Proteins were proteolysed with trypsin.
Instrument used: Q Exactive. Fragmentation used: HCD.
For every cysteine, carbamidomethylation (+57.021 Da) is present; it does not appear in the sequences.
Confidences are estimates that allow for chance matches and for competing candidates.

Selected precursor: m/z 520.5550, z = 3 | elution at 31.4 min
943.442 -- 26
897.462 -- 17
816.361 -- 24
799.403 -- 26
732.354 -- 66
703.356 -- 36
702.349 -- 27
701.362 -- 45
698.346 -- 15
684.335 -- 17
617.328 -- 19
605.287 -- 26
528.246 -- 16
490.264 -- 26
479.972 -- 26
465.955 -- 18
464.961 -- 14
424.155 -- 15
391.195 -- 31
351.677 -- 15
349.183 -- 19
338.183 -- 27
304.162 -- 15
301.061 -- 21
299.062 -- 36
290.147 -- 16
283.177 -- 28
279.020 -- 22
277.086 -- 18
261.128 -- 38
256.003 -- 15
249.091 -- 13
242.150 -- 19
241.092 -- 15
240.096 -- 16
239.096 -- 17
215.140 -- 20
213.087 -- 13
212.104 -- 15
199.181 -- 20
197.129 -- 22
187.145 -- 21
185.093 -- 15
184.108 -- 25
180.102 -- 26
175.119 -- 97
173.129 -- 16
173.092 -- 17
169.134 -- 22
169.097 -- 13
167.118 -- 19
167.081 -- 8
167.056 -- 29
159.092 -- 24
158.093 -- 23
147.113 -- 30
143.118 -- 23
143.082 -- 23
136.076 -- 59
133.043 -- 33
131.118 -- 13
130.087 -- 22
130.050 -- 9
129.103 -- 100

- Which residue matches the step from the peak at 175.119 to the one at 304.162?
  Gap 129.043: glutamate (E), residue mass 129.043.

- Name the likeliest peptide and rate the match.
  M(+15.99)EFTSSCPNVSER [99%]

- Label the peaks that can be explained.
  - Imm-C(cam), 133.043
- y1-NH3, 158.093
- y1, 175.119
- b2-CH4SO, 213.087
- a2, 249.091
- b2, 277.086
- y2, 304.162
- y3, 391.195
- b3, 424.155
- y4, 490.264
- y6-NH3, 684.335
- y6, 701.362

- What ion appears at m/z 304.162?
  The peak at m/z 304.162 comes from y2, that is, the last 2 residues (ER), charge 1+.

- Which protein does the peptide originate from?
  Beta-crystallin A3 (CRYBA1, P05813), residues 46 to 58.

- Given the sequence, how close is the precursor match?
  The m/z calculates to 520.5537, so the error is +2.5 ppm.